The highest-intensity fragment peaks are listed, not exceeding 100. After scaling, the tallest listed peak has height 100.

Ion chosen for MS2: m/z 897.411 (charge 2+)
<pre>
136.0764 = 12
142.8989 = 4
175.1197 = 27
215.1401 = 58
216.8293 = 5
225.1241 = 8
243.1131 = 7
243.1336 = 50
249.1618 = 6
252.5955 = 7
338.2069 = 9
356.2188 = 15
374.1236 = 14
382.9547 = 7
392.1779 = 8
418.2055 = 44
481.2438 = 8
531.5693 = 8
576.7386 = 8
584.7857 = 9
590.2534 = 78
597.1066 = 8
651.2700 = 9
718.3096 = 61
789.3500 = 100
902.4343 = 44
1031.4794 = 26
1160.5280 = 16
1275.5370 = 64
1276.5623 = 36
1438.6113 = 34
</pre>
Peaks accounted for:
ion	m/z
y1+ +R	175.1197
y4+ +GAD	418.2055
y6+ +GD	590.2534
y7+ +Q	718.3096
y8+ +A	789.3500
y9+ +L	902.4343
y10+ +E	1031.4794
y11+ +E	1160.5280
y12+ +D	1275.5370
y13+ +Y	1438.6113
b2+ +EI	243.1336
b3+ +L	356.2188
b2-H2O+	225.1241
b3-H2O+	338.2069
a2+	215.1401
imm Y	136.0764
Peptide call: EILYDEELAQGDGADR [almost certain, 99%]
PTMs: none
Matched intensity: 82%
Bond coverage: 11 of 15
Taxon: Homo sapiens
Observed mass: 1792.807 Da

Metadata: Taxonomy: Homo sapiens. Acquired with HCD fragmentation.